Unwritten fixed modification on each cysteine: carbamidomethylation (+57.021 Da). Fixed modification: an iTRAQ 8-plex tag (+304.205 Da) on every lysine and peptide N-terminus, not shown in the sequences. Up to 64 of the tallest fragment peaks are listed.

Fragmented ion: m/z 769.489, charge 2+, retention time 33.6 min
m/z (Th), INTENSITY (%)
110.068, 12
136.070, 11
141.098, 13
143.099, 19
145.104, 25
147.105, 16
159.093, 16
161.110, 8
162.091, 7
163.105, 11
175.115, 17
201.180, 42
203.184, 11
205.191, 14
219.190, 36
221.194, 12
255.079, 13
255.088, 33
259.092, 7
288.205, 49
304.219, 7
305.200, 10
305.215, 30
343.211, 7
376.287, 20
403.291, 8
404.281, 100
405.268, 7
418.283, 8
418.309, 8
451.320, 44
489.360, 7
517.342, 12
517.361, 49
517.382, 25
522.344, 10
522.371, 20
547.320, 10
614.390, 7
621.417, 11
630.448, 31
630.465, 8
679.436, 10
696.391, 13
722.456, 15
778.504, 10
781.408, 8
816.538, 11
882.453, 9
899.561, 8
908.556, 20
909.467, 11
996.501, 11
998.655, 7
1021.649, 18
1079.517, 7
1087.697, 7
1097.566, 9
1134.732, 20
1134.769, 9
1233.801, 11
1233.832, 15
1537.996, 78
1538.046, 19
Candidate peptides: {"VIIWTVAK": "confident"}
Elemental formula: C60[13C]14H124N16[15N]2O16
Monoisotopic mass: 1536.9853 Da
Matched intensity: 41%
Bonds covered: 6 of 7
Protein match: Phosphatidate cytidylyltransferase (Ahy_A07g031246, A0A445C3C3)
Taxon: Arachis hypogaea
Measured neutral mass: 1536.963 Da
Fragment annotation: 404.281 (b1) | 1537.996 (precursor) | 517.361 (b2) | 451.320 (y1) | 630.448 (b3) | 305.215 (whole tag) | 1134.732 (y7) | 376.287 (a1) | 908.556 (y5) | 1021.649 (y6) | 159.093 (immonium W) | 621.417 (y3) | 816.538 (b4) | 899.561 (b5-H2O) | 1087.697 (b7) | 998.655 (b6-H2O)

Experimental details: Sample organism: Arachis hypogaea. Digested with trypsin. The data come from TripleTOF 5600.